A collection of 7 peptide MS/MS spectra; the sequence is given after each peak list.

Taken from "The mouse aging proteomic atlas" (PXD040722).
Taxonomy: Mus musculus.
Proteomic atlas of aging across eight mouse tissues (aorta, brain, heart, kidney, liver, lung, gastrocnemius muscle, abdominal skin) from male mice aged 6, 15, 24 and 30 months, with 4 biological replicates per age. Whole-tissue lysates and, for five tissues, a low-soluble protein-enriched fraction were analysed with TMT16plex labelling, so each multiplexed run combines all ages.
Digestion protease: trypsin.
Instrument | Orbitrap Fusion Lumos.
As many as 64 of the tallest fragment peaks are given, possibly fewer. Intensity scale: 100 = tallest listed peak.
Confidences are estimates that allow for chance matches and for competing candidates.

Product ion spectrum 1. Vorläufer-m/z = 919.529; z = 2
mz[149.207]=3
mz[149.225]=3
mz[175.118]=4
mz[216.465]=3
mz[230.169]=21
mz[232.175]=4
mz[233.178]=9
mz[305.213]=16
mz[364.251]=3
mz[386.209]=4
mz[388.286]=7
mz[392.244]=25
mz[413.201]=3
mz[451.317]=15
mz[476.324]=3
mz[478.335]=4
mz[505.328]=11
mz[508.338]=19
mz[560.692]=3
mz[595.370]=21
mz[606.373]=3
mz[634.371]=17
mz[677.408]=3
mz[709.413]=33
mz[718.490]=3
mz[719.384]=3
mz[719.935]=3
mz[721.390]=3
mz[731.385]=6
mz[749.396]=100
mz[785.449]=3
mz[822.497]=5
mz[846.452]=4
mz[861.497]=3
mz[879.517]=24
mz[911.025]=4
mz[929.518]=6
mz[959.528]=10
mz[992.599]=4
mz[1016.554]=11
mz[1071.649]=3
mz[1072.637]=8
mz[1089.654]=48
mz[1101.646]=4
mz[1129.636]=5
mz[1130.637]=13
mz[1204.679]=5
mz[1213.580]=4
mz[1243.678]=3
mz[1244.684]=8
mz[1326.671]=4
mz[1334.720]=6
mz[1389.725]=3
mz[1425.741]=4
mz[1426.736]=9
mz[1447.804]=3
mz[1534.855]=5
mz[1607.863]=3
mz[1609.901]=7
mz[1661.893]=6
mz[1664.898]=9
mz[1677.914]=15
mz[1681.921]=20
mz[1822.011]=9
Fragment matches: intact tag = 305.213 | a1 = 364.251 | b1 = 392.244 | y1 = 451.317 | b2 = 505.328 | y2 = 508.338 | y3 = 595.370 | a3 = 606.373 | b3 = 634.371 | y4 = 709.413 | b4-H2O = 731.385 | b4 = 749.396 | y5 = 822.497 | b5 = 846.452 | y6 = 879.517 | b6 = 959.528 | y7 = 992.599 | b7 = 1016.554 | y8-H2O = 1071.649 | y8 = 1089.654 | a8 = 1101.646 | b8 = 1129.636 | y9 = 1204.679 | b9 = 1243.678
Call: (tmtpro)-SLEDPLGINSGK(tmtpro)
Estimated confidence: near certain
Formula: C68[13C]14H138N16[15N]4O26
Explained intensity: 63%
Protein match: Integrin alpha-1 (Itga1, Q3V3R4)
Protein's organism: Mus musculus
Order taken from the database: none

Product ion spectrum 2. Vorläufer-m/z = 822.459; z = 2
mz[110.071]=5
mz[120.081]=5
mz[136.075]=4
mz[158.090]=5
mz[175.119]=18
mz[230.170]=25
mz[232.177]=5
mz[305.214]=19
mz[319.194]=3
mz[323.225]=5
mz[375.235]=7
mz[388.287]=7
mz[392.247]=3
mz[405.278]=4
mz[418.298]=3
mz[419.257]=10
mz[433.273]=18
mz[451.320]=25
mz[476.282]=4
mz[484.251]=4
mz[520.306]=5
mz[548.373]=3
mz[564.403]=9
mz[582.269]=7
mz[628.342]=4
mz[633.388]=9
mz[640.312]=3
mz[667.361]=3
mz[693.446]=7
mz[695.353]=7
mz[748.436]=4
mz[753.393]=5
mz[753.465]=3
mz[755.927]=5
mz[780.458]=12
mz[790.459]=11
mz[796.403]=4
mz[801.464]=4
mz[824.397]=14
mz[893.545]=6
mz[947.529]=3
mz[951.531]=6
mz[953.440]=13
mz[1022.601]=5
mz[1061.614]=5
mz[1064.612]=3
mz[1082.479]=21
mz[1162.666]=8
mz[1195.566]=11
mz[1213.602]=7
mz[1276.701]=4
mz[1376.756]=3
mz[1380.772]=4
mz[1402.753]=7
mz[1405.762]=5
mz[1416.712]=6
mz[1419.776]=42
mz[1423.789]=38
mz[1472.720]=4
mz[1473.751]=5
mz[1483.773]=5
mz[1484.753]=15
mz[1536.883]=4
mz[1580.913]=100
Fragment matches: immonium F = 120.081 | y1-NH3 = 158.090 | y1 = 175.119 | intact tag = 305.214 | y3 = 375.235 | b1 = 419.257 | y4 = 476.282 | b2 = 520.306 | b3 = 633.388 | b4 = 780.458 | p-CH4SO^2 = 790.459 | b5 = 893.545 | y8-CH4SO = 947.529
Call: (tmtpro)-NTLFLQM(ox)TSLR
Estimated confidence: very likely
Formula: C66[13C]7H123N17[15N]2O21S
Explained intensity: 18%
Order taken from the database: Q6-M7, S9-L10

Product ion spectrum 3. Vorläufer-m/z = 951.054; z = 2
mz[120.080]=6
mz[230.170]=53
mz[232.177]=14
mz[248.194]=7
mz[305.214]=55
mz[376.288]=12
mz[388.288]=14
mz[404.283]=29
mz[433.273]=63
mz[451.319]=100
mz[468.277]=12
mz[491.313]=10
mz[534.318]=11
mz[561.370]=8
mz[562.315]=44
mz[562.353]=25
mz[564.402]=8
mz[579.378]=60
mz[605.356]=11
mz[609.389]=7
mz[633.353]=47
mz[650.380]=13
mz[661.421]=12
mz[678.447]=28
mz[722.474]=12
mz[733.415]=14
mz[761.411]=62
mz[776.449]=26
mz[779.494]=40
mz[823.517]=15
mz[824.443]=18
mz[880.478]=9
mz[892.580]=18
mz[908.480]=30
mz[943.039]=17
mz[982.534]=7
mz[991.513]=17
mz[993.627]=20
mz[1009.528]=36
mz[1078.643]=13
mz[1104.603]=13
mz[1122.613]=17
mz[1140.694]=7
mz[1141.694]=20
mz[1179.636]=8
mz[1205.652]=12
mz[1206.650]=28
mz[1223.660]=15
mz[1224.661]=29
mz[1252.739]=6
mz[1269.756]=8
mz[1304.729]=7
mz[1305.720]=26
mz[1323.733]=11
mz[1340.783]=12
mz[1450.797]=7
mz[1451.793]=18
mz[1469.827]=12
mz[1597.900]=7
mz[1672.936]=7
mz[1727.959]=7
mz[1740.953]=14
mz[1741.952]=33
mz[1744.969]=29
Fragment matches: immonium F = 120.080 | intact tag = 305.214 | b1 = 433.273 | y1 = 451.319 | a2 = 534.318 | y2-H2O = 561.370 | b2 = 562.315 | y2-NH3 = 562.353 | y2 = 579.378 | a3 = 605.356 | b3 = 633.353 | y3-NH3 = 661.421 | y3 = 678.447 | a4 = 733.415 | b4 = 761.411 | y4 = 779.494 | y5 = 892.580 | b5 = 908.480 | b6-H2O = 991.513 | y6 = 993.627 | b6 = 1009.528 | b7-H2O = 1104.603 | b7 = 1122.613 | y7 = 1140.694 | b8-H2O = 1205.652 | b8 = 1223.660 | b10 = 1450.797
Call: (tmtpro)-QEAQFTLTVQK(tmtpro)
Estimated confidence: near certain
Formula: C73[13C]14H143N17[15N]4O25
Explained intensity: 57%
Protein match: Titin (Ttn, A2ASS6)
Protein's organism: Mus musculus
Order taken from the database: none

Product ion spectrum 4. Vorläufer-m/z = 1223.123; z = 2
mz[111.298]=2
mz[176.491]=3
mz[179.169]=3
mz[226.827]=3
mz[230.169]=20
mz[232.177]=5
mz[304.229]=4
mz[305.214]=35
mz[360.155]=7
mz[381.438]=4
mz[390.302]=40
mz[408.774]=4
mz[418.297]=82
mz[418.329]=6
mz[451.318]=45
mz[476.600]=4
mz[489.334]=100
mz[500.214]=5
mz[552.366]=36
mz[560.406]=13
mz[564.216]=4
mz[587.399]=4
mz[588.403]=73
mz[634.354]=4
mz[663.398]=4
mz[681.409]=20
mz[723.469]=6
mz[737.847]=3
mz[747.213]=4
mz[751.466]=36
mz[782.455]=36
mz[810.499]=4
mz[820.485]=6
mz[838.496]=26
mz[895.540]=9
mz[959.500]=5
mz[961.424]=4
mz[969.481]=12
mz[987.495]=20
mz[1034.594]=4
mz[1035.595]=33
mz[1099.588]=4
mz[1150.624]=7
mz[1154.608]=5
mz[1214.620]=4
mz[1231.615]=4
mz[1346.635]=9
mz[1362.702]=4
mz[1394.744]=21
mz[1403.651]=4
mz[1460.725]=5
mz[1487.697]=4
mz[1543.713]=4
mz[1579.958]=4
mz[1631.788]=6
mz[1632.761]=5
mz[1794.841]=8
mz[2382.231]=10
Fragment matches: intact tag = 305.214 | internal PFD = 360.155 | a1 = 390.302 | b1 = 418.297 | y1 = 451.318 | b2 = 489.334 | y2 = 552.366 | a3 = 560.406 | b3 = 588.403 | y3-H2O = 663.398 | y3 = 681.409 | a4 = 723.469 | b4 = 751.466 | y4 = 782.455 | a5 = 810.499 | b5-H2O = 820.485 | b5 = 838.496 | y5 = 895.540 | a6 = 959.500 | b6-H2O = 969.481 | b6 = 987.495 | y7-CH4SO = 1035.595 | y7 = 1099.588 | y8-CH4SO = 1150.624 | y8 = 1214.620 | b8 = 1231.615 | b9 = 1346.635 | y10-CH4SO = 1394.744 | b10 = 1403.651
Call: [+304.2071]-IAVYSC[+45.9877]PFDGM[+15.9949]ITETK[+304.2071]
Estimated confidence: very likely

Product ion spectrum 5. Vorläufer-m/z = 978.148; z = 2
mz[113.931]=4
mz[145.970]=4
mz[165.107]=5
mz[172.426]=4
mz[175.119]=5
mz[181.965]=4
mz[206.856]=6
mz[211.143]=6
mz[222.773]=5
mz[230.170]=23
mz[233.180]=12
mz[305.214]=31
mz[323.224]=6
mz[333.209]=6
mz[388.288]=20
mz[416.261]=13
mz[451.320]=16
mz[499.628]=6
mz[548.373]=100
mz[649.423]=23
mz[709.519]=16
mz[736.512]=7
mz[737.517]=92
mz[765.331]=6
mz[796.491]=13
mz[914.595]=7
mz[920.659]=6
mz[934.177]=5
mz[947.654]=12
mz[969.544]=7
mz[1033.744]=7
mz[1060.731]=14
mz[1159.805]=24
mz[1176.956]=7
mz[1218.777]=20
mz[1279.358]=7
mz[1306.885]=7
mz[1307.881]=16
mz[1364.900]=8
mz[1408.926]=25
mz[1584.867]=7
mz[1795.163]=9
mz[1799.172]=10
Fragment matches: internal PL = 211.143 | intact tag = 305.214 | y1 = 451.320 | y2 = 548.373 | y3 = 649.423 | a1 = 709.519 | b1 = 737.517 | y4 = 796.491 | b3 = 947.654 | b4 = 1060.731 | b5 = 1159.805 | y8 = 1218.777 | b6 = 1306.885
Call: (tmtpro)-K(tmtpro)PLIVFTPK(tmtpro)
Estimated confidence: near certain
Formula: C76[13C]21H162N14[15N]6O20
Explained intensity: 59%
Order taken from the database: P2-L3

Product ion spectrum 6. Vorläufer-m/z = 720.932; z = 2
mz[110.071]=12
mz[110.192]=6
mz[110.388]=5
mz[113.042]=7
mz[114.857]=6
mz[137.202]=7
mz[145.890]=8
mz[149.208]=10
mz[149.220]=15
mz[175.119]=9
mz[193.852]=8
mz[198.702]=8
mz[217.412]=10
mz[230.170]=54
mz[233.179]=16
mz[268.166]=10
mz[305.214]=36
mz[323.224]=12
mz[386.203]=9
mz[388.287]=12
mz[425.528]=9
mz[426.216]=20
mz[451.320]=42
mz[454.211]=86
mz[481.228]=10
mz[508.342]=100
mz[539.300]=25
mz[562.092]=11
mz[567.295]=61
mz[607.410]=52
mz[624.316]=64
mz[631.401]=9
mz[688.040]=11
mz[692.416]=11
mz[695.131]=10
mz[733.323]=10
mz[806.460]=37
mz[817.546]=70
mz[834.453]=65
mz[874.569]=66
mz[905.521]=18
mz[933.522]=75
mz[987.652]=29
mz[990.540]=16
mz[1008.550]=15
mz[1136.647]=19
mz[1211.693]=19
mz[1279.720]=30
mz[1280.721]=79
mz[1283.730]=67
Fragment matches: internal LGP = 268.166 | intact tag = 305.214 | a1 = 426.216 | y1 = 451.320 | b1 = 454.211 | y2 = 508.342 | a2 = 539.300 | b2 = 567.295 | y3 = 607.410 | b3 = 624.316 | a5 = 806.460 | y5 = 817.546 | b5 = 834.453 | y6 = 874.569 | a6 = 905.521 | b6 = 933.522 | y7 = 987.652 | b7 = 990.540
Call: [+304.2071]-C[+45.9877]LGPLVGK[+304.2071]
Estimated confidence: very likely
Protein match: Cullin-associated NEDD8-dissociated protein 2 (Cand2, Q6ZQ73)
Protein's organism: Mus musculus

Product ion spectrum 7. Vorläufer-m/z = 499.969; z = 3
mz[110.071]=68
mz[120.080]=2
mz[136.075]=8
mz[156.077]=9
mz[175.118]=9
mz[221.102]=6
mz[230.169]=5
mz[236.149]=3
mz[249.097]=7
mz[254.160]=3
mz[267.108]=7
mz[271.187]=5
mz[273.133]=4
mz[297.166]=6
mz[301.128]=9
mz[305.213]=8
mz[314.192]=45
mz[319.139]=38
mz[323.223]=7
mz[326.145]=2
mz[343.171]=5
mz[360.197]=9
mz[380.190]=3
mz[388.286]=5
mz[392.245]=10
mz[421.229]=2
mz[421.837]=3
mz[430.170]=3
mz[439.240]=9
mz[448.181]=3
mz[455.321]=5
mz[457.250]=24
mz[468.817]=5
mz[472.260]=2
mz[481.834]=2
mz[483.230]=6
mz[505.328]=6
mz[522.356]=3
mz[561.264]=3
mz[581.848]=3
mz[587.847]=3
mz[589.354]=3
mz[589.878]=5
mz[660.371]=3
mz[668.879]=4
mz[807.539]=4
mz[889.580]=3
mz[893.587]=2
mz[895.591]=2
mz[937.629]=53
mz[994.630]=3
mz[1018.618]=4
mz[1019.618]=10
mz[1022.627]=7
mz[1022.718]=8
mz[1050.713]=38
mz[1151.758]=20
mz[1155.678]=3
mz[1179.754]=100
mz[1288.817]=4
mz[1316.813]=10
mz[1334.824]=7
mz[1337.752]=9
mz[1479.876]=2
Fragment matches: immonium H = 110.071 | immonium Y = 136.075 | internal EH-H2O = 249.097 | internal EH = 267.108 | y2-H2O = 301.128 | intact tag = 305.213 | y2 = 319.139 | internal LEH = 380.190 | b1 = 392.245 | y3-H2O = 430.170 | y3 = 448.181 | b2 = 505.328 | y4 = 561.264 | b3 = 937.629 | a4 = 1022.718 | b4 = 1050.713 | a5 = 1151.758 | b5 = 1179.754 | a6 = 1288.817 | b6 = 1316.813
Call: (tmtpro)-SLK(tmtpro)LEHY
Estimated confidence: near certain
Formula: C57[13C]14H114N12[15N]4O18
Explained intensity: 60%
Protein match: CD151 antigen (Cd151, O35566)
Protein's organism: Mus musculus
Order taken from the database: none